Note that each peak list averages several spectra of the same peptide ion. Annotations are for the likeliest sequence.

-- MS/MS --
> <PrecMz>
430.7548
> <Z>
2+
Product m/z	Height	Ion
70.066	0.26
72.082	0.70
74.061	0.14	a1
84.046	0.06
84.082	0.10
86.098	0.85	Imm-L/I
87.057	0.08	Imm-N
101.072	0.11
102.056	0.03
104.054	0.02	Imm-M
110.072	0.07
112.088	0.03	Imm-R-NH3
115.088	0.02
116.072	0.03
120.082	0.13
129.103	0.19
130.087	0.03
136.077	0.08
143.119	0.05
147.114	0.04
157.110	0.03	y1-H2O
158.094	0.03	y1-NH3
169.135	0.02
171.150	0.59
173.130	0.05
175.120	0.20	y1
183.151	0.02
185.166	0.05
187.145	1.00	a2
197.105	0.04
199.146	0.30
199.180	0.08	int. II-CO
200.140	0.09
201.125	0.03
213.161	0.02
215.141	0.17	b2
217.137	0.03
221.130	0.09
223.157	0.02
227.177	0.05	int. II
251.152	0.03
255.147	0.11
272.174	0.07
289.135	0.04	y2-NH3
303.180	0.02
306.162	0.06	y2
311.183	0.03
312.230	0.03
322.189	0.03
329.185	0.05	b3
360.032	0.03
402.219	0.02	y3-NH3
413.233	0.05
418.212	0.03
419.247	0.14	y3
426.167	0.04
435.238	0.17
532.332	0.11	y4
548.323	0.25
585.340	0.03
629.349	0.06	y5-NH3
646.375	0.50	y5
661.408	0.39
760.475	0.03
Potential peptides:
1) TLNIIMR | high
PTMs: none
Intensity explained: 44%
Backbone bonds with an ion: 5 of 6
Order not shown by the fragments: T1-L2

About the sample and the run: Sampled organism(s): Escherichia coli. The fragments were produced by HCD.